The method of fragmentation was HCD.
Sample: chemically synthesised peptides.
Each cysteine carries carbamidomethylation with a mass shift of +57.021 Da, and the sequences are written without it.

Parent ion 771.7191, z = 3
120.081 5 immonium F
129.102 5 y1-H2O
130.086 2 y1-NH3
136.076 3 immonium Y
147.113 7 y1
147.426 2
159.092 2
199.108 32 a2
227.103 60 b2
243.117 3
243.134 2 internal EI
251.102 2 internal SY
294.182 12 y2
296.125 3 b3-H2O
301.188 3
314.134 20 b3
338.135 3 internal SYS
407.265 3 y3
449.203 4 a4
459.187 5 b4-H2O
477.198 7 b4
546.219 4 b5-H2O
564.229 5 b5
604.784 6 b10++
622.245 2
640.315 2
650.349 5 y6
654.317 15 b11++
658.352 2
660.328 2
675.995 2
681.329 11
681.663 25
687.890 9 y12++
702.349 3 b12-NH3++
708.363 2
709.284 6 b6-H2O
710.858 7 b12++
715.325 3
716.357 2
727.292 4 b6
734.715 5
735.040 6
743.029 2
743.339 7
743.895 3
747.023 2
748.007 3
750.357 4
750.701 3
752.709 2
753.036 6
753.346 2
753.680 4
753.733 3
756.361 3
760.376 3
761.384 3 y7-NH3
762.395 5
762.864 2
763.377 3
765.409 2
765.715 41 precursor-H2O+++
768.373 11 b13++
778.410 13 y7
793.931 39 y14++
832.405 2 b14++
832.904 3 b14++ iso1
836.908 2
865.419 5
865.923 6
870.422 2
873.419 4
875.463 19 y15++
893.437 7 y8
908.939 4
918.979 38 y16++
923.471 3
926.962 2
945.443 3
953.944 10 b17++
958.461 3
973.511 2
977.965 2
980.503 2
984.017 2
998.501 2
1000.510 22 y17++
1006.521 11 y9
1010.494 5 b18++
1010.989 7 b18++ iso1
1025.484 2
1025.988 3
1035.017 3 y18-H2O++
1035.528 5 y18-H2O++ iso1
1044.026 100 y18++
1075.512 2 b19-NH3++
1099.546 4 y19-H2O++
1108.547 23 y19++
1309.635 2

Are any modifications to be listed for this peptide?
Nope.

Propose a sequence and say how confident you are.
PESYSYPDRLVLDQGGEIFK (prob. 99%)

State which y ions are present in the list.
y1, y2, y3, y6, y7, y8, y9, y12, y14, y15, y16, y17, y18 and y19.

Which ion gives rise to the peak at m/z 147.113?
You are looking at y1 at m/z 147.113, which corresponds to the last residue (K), charge 1+.

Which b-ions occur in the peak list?
b2, b3, b4, b5, b6, b10, b11, b12, b13, b14, b17 and b18.